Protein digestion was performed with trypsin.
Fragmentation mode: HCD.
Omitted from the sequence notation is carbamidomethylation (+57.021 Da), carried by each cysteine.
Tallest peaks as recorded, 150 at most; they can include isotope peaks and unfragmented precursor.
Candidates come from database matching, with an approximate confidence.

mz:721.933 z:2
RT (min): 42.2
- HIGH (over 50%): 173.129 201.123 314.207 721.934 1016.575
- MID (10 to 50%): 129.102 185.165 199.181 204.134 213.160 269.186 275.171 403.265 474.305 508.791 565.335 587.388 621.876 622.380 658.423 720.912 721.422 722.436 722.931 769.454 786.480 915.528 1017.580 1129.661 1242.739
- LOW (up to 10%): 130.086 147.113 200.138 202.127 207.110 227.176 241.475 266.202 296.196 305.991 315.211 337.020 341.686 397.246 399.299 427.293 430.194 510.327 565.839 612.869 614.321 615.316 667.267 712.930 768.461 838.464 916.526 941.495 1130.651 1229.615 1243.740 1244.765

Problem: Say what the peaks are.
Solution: y1+ (147.113), y2+ (204.134), y3+ (275.171), y4+ (403.265), y5+ (474.305), y6+ (587.388), y7+ (658.423), y8+ (786.480), y9+ (915.528), y10+ (1016.575), y10++ (508.791), y11+ (1129.661), y11++ (565.335), y12+ (1242.739), y12++ (621.876), b2+ (201.123), b3+ (314.207), b4+ (427.293), y1-H2O+ (129.102), y1-NH3+ (130.086), y8-NH3+ (769.454), y12-H2O++ (612.869), b3-H2O+ (296.196), b5-H2O+ (510.327), b8-H2O+ (838.464), a2+ (173.129), a4+ (399.299), p-H2O++ (712.930), p++ (721.934), int IL-CO (199.181), int AK (200.138), int IL (227.176), int TEQA (430.194), b2+ isotope (202.127), b3+ isotope (315.211), y11++ isotope (565.839), y12++ isotope (622.380), p++ isotope (722.436), y9+ isotope (916.526), y10+ isotope (1017.580), y12+ isotope (1243.740)

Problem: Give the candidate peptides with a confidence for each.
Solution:
1) SILLTEQALAKAGK: 0.99